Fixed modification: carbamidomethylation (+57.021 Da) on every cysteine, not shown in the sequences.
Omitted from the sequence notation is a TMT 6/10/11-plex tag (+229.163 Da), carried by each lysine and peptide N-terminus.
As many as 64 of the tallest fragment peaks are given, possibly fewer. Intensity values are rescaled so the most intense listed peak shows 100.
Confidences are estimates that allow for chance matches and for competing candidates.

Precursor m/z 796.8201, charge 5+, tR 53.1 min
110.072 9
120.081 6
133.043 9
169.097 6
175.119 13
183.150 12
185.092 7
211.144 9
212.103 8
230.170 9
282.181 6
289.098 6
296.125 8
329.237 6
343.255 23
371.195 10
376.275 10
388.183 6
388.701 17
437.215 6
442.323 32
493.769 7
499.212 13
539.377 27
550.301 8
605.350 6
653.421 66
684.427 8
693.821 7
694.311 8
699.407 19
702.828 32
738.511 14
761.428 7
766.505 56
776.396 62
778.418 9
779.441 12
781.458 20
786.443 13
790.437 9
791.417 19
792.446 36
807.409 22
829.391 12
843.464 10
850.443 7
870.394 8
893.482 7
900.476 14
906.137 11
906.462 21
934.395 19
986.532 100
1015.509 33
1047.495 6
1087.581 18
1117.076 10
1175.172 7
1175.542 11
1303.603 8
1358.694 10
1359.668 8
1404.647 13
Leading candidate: VIPNLPSEGQPALVEIHSLETLLQHTPEQEEM(ox)R
Chance of being right: 90%
Calculated mass: 3979.0564 Da | Error: +1.9 ppm | Matched intensity: 32% | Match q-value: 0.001 | Measured neutral mass: 3979.064 Da | Residues whose order the peaks leave open: P6-Q10, P11-I16, H17-T26, P27-M32
Fragment ions: 175.119 y1; 934.395 y7; 1047.495 y17^2+; 1358.694 y23^2+; 329.237 b1; 442.323 b2; 539.377 b3; 653.421 b4; 766.505 b5; 870.394 y14-NH3^2+; 1015.509 y17-CH4SO^2+; 738.511 a5; 282.181 internal PAL; 499.212 internal PSEGQ; 110.072 Imm-H; 230.170 tag ion

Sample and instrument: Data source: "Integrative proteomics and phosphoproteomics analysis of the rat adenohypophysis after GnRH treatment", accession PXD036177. This one is from Rattus norvegicus. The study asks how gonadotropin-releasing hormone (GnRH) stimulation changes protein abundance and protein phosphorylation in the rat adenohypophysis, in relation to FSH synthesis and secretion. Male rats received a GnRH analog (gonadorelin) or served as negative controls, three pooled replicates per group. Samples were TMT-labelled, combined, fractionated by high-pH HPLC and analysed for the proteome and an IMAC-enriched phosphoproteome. Recorded for this sample: material: adenohypophysis; multiplexed conditions: negative control and GnRH (gonadorelin) treated. The protease here was trypsin. Instrument: Q Exactive HF, HCD.